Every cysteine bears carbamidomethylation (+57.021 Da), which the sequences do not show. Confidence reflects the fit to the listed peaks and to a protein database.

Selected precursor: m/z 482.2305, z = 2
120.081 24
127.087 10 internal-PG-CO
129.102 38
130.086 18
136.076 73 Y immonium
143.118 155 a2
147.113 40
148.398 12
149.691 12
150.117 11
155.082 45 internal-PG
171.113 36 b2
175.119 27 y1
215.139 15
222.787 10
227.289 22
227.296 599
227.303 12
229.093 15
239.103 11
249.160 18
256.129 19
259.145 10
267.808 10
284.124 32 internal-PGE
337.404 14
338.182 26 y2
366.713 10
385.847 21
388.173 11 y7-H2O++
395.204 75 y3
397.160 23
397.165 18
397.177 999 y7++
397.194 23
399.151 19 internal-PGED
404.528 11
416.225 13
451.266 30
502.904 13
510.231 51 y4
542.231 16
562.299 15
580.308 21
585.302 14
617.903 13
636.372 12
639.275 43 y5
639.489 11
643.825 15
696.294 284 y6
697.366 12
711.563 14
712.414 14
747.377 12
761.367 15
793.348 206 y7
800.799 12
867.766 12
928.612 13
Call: GIPGEDGYR, 99%
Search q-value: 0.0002; Protein: Collagen alpha-3(VI) chain (COL6A3, P12111); Location: 2053-2061; Observed mass: 962.446 Da

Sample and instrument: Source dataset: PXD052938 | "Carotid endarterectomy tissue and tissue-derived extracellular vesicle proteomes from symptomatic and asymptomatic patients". Sample origin: Homo sapiens. Digestion protease: trypsin. Instrument = Orbitrap Exploris 480; fragmentation = HCD.